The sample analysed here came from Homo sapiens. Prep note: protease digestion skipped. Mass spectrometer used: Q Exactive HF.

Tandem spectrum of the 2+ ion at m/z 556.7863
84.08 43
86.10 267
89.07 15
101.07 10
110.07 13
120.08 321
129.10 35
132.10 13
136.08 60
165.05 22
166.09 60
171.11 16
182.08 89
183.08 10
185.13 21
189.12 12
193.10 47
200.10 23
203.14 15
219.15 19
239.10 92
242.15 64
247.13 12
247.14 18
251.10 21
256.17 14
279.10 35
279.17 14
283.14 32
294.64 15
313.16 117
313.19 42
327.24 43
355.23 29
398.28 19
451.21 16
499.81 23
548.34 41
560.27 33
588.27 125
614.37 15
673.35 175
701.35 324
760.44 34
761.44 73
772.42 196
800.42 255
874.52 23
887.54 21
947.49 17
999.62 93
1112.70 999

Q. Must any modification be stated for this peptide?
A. No modification to report.

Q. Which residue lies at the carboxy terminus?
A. F, phenylalanine.

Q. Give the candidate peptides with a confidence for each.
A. AQNHHLVFF
Est. probability: 99%
Runners-up: none in contention

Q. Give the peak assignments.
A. 86.10: L/I immonium, 101.07: Q immonium, 110.07: H immonium, 120.08: F immonium, 166.09: y1, 183.08: b2-NH3, 200.10: b2, 294.64: b5(2+), 313.16: y2, 451.21: b4, 560.27: a5, 588.27: b5, 673.35: a6, 701.35: b6, 772.42: a7, 800.42: b7, 947.49: b8

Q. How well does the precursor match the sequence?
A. The mass error is +1.6 ppm, as the calculated m/z is 556.7854.

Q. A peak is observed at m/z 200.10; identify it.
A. m/z 200.10, ion b2, the first 2 residues (AQ), charge 1+.

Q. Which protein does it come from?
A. Protein HID1 (HID1, Q8IV36), residues 523 to 531.